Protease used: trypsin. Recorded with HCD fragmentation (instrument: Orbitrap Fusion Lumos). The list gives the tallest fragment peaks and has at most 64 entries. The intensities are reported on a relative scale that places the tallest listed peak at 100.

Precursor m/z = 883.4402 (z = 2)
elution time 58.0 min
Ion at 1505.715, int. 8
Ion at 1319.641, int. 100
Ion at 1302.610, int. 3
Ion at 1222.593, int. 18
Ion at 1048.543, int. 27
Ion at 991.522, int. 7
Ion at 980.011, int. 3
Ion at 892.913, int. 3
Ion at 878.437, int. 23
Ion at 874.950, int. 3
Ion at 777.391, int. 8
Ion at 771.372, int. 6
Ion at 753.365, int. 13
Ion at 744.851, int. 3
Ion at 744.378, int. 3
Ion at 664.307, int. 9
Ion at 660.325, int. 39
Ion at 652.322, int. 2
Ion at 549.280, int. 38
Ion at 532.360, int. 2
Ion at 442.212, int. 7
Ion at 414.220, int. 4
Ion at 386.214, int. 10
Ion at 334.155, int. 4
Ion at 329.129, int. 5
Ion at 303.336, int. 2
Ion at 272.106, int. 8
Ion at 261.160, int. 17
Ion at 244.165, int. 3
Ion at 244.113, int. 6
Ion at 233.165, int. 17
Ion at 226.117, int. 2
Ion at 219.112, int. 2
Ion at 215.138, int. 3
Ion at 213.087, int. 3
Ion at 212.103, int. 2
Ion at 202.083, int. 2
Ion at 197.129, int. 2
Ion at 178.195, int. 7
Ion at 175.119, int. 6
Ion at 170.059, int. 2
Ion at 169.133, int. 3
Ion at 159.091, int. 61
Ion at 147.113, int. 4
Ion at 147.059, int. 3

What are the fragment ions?
175.119 -> y1, 386.214 -> y3, 549.280 -> y4, 664.307 -> y5, 777.391 -> y6, 878.437 -> y7, 991.522 -> y8, 1048.543 -> y9, 1222.593 -> y10, 1319.641 -> y11, 660.325 -> y11^2, 1505.715 -> y12, 753.365 -> y12^2, 261.160 -> b2, 1302.610 -> y11-17, 744.851 -> y12-17^2, 233.165 -> a2, 197.129 -> int. LT-18, 212.103 -> int. PN, 215.138 -> int. LT, 244.113 -> int. PC[+71.0371]-28, 272.106 -> int. PC[+71.0371], 329.129 -> int. PC[+71.0371]G, 334.155 -> int. FW, 442.212 -> int. PC[+71.0371]GL, 159.091 -> imm. W

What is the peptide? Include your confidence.
IFWPC[+71.0371]GLTIDYPNR - strong

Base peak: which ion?
The annotation at m/z 1319.641 is y11, which stands for the last 11 residues (PCGLTIDYPNR), charge 1+.